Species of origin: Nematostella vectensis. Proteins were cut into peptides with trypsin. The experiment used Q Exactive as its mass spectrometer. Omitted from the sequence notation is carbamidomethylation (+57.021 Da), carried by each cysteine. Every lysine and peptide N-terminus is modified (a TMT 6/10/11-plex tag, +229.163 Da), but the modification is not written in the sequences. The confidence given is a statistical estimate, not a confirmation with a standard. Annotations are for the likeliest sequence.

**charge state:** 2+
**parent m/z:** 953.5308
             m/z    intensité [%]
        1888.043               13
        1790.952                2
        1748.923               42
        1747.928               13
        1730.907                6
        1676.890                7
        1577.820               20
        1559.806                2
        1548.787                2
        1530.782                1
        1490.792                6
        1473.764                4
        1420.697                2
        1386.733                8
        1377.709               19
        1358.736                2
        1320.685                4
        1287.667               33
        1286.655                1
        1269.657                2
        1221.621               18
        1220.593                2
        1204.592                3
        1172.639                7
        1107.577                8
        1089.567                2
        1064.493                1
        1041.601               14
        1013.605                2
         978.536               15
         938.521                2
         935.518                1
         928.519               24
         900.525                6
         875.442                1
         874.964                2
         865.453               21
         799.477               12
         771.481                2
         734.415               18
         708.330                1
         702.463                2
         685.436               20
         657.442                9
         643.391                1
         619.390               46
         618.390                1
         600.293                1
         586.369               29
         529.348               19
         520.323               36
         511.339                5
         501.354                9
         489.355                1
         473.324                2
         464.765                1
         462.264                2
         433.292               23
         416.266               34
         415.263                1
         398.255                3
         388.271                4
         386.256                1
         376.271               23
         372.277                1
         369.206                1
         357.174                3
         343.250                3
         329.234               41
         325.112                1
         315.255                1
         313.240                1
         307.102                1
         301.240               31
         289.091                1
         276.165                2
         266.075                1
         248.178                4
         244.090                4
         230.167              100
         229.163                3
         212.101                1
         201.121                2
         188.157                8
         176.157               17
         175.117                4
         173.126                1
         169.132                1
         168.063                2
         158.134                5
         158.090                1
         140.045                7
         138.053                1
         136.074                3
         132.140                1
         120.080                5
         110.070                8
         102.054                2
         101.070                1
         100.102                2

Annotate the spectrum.
- imm. E, 102.054
- internal SL-28, 173.126
- internal SL, 201.121
- cleaved tag, 230.167
- internal NE, 244.090
- a1, 301.240
- b1, 329.234
- internal NEL, 357.174
- y1, 376.271
- a2, 388.271
- b2-18, 398.255
- b2, 416.266
- y2, 433.292
- a3, 501.354
- b3-18, 511.339
- y3, 520.323
- b3, 529.348
- b4, 586.369
- y4, 619.390
- a5, 657.442
- b5, 685.436
- y5, 734.415
- a6, 771.481
- b6, 799.477
- y6, 865.453
- a7, 900.525
- b7, 928.519
- y7, 978.536
- a8, 1013.605
- b8, 1041.601
- y8-18, 1089.567
- y8, 1107.577
- b9, 1172.639
- y9-17, 1204.592
- y9, 1221.621
- b10-18, 1269.657
- b10, 1287.667
- y10, 1320.685
- a11, 1358.736
- y11, 1377.709
- b11, 1386.733
- b12, 1473.764
- y12, 1490.792
- b13, 1530.782
- y13-18, 1559.806
- y13, 1577.820

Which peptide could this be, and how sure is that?
VSLGVNELMDVSGK [99%]